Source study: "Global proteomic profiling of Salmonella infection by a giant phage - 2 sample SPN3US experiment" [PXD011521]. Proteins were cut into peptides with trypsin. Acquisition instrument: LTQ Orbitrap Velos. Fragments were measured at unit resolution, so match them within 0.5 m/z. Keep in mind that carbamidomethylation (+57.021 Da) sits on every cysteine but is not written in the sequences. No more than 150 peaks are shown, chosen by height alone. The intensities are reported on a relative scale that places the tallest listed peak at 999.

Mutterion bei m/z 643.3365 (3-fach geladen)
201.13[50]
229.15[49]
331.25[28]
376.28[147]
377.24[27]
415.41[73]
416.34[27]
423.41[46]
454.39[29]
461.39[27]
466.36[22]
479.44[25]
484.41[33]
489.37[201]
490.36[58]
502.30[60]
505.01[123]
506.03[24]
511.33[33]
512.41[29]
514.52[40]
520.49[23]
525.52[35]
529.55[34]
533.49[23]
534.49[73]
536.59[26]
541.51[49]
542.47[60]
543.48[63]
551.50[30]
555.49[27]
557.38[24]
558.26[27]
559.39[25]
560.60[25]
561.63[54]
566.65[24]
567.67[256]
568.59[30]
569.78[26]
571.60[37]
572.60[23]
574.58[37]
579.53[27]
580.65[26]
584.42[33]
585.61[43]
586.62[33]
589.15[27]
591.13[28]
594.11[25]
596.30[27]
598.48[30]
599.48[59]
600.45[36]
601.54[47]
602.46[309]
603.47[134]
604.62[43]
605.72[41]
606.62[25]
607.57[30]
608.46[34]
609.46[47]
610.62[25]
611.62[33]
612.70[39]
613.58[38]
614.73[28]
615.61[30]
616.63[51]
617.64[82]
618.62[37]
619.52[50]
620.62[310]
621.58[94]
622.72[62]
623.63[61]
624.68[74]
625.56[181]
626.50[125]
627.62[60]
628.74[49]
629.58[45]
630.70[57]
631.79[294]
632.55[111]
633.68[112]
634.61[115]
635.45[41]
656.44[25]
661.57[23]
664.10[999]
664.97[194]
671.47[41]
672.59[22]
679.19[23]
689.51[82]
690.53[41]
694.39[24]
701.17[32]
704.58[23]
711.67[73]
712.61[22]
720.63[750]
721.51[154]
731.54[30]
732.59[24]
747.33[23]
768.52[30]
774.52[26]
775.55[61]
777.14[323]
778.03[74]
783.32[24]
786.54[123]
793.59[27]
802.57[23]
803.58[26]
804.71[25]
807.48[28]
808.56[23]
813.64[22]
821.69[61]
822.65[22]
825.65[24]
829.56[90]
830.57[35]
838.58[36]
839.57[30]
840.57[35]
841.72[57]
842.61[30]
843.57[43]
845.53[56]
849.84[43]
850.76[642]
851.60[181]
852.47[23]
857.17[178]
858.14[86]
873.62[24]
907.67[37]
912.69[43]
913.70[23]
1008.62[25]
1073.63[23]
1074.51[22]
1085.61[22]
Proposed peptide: DIFLLSPDDGAKPGQQVK
ID confidence: 0.99
Formula: C86H138N22O28; Mass error: -9.0 ppm; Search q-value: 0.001
Fragment annotation: 664.10 -> y13++, 720.63 -> y14++, 850.76 -> y16++, 777.14 -> y15++, 620.62 -> y12++, 602.46 -> b5, 567.67 -> y16+++, 489.37 -> b4, 376.28 -> b3, 603.47 -> b5 M+1, 786.54 -> b7, 689.51 -> b6, 490.36 -> b4 M+1, 912.69 -> y9, 690.53 -> b6 M+1, 377.24 -> b3 M+1, 656.44 -> y6, 1073.63 -> b10, 913.70 -> y9 M+1